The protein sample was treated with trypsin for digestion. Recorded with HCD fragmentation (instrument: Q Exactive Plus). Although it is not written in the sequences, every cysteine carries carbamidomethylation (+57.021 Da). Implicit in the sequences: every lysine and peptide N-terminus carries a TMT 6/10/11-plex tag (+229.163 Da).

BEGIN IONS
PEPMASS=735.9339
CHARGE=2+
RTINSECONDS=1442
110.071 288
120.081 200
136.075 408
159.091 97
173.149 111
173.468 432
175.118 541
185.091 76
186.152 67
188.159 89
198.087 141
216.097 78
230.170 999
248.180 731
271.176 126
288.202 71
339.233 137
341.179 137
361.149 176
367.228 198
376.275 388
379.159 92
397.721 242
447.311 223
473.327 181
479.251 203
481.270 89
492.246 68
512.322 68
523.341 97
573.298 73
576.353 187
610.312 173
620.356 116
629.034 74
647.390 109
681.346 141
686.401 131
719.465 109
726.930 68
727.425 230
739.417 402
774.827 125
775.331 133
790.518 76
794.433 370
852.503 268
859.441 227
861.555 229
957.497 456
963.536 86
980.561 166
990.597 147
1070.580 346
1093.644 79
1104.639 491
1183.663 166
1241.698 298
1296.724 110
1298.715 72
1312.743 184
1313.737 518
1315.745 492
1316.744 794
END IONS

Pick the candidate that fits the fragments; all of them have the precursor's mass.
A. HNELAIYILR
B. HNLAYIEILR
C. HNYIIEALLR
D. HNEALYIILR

Pick D, HNEALYIILR. Matched b and y ions by option: 12 for A, 8 for B, 8 for C and 16 for D.

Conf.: near certain, 99%
Identified fragments: 110.071 imm(H), 136.075 imm(Y), 175.118 y1, 230.170 intact tag, 271.176 y2-17, 288.202 y2, 339.233 a1, 367.228 b1, 397.721 b5(2+), 479.251 b6(2+), 481.270 b2, 610.312 b3, 681.346 b4, 726.930 parent-18(2+), 727.425 parent-17(2+), 790.518 y6, 794.433 b5, 861.555 y7, 957.497 b6, 990.597 y8, 1070.580 b7, 1104.639 y9, 1183.663 b8